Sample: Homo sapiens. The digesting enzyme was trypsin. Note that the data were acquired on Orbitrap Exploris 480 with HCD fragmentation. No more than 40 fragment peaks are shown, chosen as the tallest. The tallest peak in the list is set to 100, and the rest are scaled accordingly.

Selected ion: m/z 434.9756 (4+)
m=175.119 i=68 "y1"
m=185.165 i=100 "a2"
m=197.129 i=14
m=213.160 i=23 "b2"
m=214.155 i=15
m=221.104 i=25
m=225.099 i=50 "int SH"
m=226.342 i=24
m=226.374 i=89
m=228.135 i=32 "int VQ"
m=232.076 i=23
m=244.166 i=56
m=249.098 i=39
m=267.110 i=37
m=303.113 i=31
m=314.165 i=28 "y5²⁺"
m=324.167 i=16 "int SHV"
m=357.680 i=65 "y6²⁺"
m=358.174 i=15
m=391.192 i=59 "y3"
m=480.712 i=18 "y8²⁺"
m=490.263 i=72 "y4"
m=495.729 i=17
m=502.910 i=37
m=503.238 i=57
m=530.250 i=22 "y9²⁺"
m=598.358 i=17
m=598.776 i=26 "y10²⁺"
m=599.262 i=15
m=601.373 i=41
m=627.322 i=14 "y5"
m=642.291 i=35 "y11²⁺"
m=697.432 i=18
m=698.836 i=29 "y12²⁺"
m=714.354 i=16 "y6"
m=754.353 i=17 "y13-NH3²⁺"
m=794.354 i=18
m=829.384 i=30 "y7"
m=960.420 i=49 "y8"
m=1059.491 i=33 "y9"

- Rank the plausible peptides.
  IVQLSHVMDSHVSER
Confidence: 0.99

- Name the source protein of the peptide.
  Pleckstrin homology domain-containing family G member 3 (PLEKHG3, A1L390), residues 907 to 921.

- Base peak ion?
  The peak at m/z 185.165 is assigned to a2, which represents the first 2 residues (IV), charge 1+, minus CO.